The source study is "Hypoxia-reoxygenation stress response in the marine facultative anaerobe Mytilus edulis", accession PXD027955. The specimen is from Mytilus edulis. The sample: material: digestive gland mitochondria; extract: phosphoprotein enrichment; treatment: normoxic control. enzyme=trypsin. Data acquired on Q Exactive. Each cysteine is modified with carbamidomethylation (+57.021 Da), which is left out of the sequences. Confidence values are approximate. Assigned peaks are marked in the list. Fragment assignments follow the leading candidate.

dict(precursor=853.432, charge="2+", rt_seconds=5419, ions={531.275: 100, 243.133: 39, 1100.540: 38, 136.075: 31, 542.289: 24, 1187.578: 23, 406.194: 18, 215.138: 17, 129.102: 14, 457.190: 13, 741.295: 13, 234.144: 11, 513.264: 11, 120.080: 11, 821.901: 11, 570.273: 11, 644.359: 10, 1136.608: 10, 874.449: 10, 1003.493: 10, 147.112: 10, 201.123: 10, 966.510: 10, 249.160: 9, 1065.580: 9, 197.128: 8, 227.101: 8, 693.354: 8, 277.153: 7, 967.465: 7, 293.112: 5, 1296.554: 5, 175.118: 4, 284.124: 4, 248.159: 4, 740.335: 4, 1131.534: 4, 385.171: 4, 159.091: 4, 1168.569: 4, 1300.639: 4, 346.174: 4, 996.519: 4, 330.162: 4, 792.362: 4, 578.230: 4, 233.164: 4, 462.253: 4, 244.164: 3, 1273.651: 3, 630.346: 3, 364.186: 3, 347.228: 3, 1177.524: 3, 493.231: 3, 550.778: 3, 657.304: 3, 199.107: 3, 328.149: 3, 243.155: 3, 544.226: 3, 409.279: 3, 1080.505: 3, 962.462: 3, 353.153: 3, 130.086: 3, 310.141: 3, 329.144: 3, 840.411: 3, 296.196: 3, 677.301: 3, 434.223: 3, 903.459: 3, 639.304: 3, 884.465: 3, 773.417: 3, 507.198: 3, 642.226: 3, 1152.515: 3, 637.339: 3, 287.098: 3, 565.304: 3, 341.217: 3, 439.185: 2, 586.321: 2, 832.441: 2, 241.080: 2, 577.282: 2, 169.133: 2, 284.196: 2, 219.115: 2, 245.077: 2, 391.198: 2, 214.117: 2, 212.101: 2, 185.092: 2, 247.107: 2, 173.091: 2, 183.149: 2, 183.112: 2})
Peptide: unidentified